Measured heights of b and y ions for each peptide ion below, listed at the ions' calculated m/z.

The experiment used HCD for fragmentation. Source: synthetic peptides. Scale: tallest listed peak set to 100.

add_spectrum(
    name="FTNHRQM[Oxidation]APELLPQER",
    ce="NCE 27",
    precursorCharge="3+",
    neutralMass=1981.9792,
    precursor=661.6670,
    mz=[175.119, 249.123, 265.140, 392.696, 466.214, 491.272, 501.732, 529.273, 550.259, 614.780, 642.357, 656.326, 664.337, 671.322, 727.864, 742.388, 755.441, 810.917, 867.939, 884.484, 904.941, 918.463, 981.536, 1002.457, 1052.573],
    intensity=[33, 13, 20, 13, 53, 47, 67, 100, 13, 40, 33, 40, 13, 47, 47, 20, 47, 27, 53, 27, 13, 20, 73, 13, 13],
    ion=["y1", "b2", "y4 2+", "b6 2+", "b7 2+", "y8 2+", "b8 2+", "y4", "b9 2+", "b10 2+", "y5", "b5", "y11 2+", "b11 2+", "b12 2+", "y12 2+", "y6", "y13 2+", "y14 2+", "y7", "b15 2+", "y15 2+", "y8", "b8", "y9"]
)

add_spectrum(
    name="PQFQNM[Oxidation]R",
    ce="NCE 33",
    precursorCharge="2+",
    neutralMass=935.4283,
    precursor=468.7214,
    mz=[175.119, 226.119, 373.187, 436.197, 501.246, 564.256, 711.324, 839.383],
    intensity=[20, 100, 12, 20, 10, 29, 98, 47],
    ion=["y1", "b2", "b3", "y3", "b4", "y4", "y5", "y6"]
)

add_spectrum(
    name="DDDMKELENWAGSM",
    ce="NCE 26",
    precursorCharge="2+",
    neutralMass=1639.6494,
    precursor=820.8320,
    mz=[150.058, 231.061, 237.090, 294.112, 346.088, 365.149, 477.129, 545.721, 551.228, 605.224, 638.761, 665.271, 674.280, 702.790, 734.266, 746.306, 794.314, 847.350, 907.398, 976.393, 1036.440, 1090.436, 1164.535, 1276.515, 1347.552, 1404.574],
    intensity=[100, 12, 99, 59, 51, 47, 15, 12, 37, 9, 46, 29, 30, 20, 28, 13, 17, 50, 5, 46, 4, 56, 12, 27, 24, 7],
    ion=["y1", "b2", "y2", "y3", "b3", "y4", "b4", "b9 2+", "y5", "b5", "b10 2+", "y6", "b11 2+", "b12 2+", "b6", "b13 2+", "y7", "b7", "y8", "b8", "y9", "b9", "y10", "b10", "b11", "b12"]
)

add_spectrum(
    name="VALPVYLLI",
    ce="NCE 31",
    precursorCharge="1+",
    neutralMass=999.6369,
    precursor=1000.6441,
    mz=[171.113, 245.186, 284.197, 381.250, 480.318, 643.381, 717.455, 756.465],
    intensity=[12, 15, 26, 24, 19, 100, 25, 50],
    ion=["b2", "y2", "b3", "b4", "b5", "b6", "y6", "b7"]
)

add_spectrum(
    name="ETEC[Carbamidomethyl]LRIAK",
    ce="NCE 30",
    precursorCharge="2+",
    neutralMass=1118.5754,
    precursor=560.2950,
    mz=[147.113, 218.150, 231.098, 331.234, 380.729, 445.250, 487.335, 495.774, 600.419, 760.450, 789.356, 889.492, 902.440, 973.477],
    intensity=[100, 55, 31, 19, 17, 55, 46, 99, 40, 100, 29, 98, 27, 69],
    ion=["y1", "y2", "b2", "y3", "y6 2+", "y7 2+", "y4", "y8 2+", "y5", "y6", "b6", "y7", "b7", "b8"]
)

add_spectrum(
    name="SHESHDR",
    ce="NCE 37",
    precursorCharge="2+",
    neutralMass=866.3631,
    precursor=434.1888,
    mz=[175.119, 225.098, 290.146, 354.141, 390.673, 427.205, 514.237, 643.279, 693.259],
    intensity=[68, 100, 7, 17, 26, 9, 56, 83, 1],
    ion=["y1", "b2", "y2", "b3", "y6 2+", "y3", "y4", "y5", "b6"]
)

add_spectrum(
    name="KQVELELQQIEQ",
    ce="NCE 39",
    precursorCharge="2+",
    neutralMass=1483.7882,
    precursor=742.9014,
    mz=[147.076, 257.161, 276.119, 356.229, 364.203, 389.203, 420.745, 485.272, 548.803, 598.356, 727.398, 840.483, 968.541, 1096.600, 1209.684],
    intensity=[100, 18, 17, 25, 7, 2, 5, 27, 2, 35, 80, 40, 28, 17, 2],
    ion=["y1", "b2", "y2", "b3", "b6 2+", "y3", "b7 2+", "b4", "b9 2+", "b5", "b6", "b7", "b8", "b9", "b10"]
)

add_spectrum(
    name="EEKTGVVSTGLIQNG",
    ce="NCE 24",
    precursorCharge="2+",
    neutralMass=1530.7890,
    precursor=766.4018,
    mz=[190.082, 318.141, 387.187, 431.225, 494.751, 551.293, 601.330, 607.835, 644.325, 671.864, 702.378, 728.886, 743.393, 789.410, 830.425, 888.479, 931.473, 988.495, 1101.579, 1214.663, 1342.721],
    intensity=[37, 100, 8, 33, 8, 14, 12, 7, 27, 18, 19, 24, 43, 42, 12, 20, 15, 18, 55, 73, 30],
    ion=["y2", "y3", "b3", "y4", "b10 2+", "b11 2+", "y6", "b12 2+", "b6", "b13 2+", "y7", "b14 2+", "b7", "y8", "b8", "y9", "b9", "b10", "b11", "b12", "b13"]
)

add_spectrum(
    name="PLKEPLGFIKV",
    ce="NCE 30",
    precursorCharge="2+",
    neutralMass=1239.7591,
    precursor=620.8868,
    mz=[118.086, 211.144, 246.181, 339.239, 359.265, 387.250, 441.758, 468.282, 498.300, 506.334, 515.818, 562.347, 563.355, 572.360, 676.439, 678.419, 735.440, 773.492, 882.508, 902.535, 995.592, 1030.630, 1143.714],
    intensity=[5, 60, 84, 28, 12, 8, 16, 74, 12, 5, 47, 29, 18, 26, 5, 10, 5, 100, 34, 47, 68, 84, 19],
    ion=["y1", "b2", "y2", "b3", "y3", "y7 2+", "b8 2+", "b4", "b9 2+", "y4", "y9 2+", "b10 2+", "y5", "y10 2+", "y6", "b6", "b7", "y7", "b8", "y8", "b9", "y9", "y10"]
)

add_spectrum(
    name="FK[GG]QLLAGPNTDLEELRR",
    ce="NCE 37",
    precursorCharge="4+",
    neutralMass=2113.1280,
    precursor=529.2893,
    mz=[175.119, 222.656, 287.177, 316.182, 331.220, 351.698, 390.214, 408.242, 414.886, 444.304, 465.754, 485.279, 516.278, 518.272, 573.299, 621.826, 631.356, 650.338, 685.855, 702.389, 742.397, 744.440, 798.939, 815.473, 872.499, 930.500, 1031.548, 1145.591],
    intensity=[29, 5, 4, 2, 1, 2, 11, 54, 15, 7, 12, 3, 25, 25, 53, 55, 44, 76, 100, 8, 6, 8, 1, 12, 2, 2, 2, 2],
    ion=["y1", "y3 2+", "y4 2+", "b4 2+", "y2", "y5 2+", "b2", "b6 2+", "y10 3+", "y3", "y7 2+", "b8 2+", "y8 2+", "b3", "y9 2+", "y10 2+", "b4", "b11 2+", "y12 2+", "y5", "y13 2+", "b5", "y14 2+", "y6", "b7", "y7", "y8", "y9"]
)

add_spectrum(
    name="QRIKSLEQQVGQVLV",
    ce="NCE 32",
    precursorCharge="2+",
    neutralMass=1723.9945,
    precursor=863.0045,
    mz=[231.170, 398.251, 492.285, 526.346, 556.315, 605.849, 613.378, 634.359, 698.389, 726.462, 747.923, 804.465, 855.505, 983.563, 1111.622, 1210.690, 1267.712, 1395.770, 1494.839],
    intensity=[25, 22, 6, 22, 24, 31, 10, 32, 100, 17, 66, 17, 32, 25, 33, 28, 23, 17, 8],
    ion=["y2", "b3", "b8 2+", "b4", "b9 2+", "b10 2+", "b5", "b11 2+", "b12 2+", "b6", "b13 2+", "b14 2+", "b7", "b8", "b9", "b10", "b11", "b12", "b13"]
)

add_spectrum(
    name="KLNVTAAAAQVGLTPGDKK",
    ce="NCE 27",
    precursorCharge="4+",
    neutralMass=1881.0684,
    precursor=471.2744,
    mz=[147.113, 272.658, 275.208, 278.676, 323.182, 349.713, 356.229, 371.880, 385.232, 408.235, 419.238, 420.751, 455.298, 457.769, 484.780, 521.798, 544.309, 556.345, 557.317, 592.835, 627.382, 628.354, 645.357, 663.872, 698.420, 714.396, 758.441, 769.457, 815.462, 840.494, 914.531, 968.552, 1042.589],
    intensity=[16, 24, 32, 20, 14, 23, 17, 11, 21, 29, 11, 12, 67, 49, 7, 41, 94, 23, 98, 98, 83, 100, 27, 91, 68, 10, 9, 42, 67, 8, 28, 7, 6],
    ion=["y1", "y5 2+", "y2", "b5 2+", "y6 2+", "b7 2+", "b3", "y11 3+", "b8 2+", "y8 2+", "y13 3+", "b9 2+", "b4", "y9 2+", "b10 2+", "y10 2+", "y5", "b5", "y11 2+", "y12 2+", "b6", "y13 2+", "y6", "y14 2+", "b7", "y15 2+", "y7", "b8", "y8", "b9", "y9", "b10", "y10"]
)